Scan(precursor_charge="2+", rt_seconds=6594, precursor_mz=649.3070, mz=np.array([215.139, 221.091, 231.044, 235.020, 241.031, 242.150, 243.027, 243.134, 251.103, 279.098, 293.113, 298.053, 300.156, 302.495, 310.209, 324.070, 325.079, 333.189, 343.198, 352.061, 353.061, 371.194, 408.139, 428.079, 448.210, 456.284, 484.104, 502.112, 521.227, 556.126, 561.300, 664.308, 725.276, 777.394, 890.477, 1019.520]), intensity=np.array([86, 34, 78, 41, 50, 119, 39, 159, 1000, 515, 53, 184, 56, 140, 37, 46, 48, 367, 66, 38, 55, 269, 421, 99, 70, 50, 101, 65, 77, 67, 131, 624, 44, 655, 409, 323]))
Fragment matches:
* 333.189 = y3
* 561.300 = y5
* 664.308 = y6
* 777.394 = y7
* 890.477 = y8
* 1019.520 = y9
* 279.098 = b2
* 408.139 = b3
* 521.227 = b4
* 251.103 = a2
* 215.139 = int(EL-CO)
* 243.134 = int(EL)
* 293.113 = int(YE)
Putative peptide: DYELLCLDGTR, probability 99%
Mods: none
Elemental formula: C55H88N14O20S
Calculated mass: 1296.6020 Da
Precursor mass error: -2.0 ppm
Explained intensity: 73%
From protein: Serotransferrin (TF, P02787)
Position in protein: 577-587
Precursor neutral mass: 1296.599 Da
Residues whose order the peaks leave open: D1-Y2, L7-D8, G9-R11

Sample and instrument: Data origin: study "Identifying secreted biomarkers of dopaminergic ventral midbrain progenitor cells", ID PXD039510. The sample comes from Homo sapiens. Experimental condition: method: label-free LC-MS/MS, Q Exactive HF-X. Protease for the digest: trypsin. Fragmentation | HCD.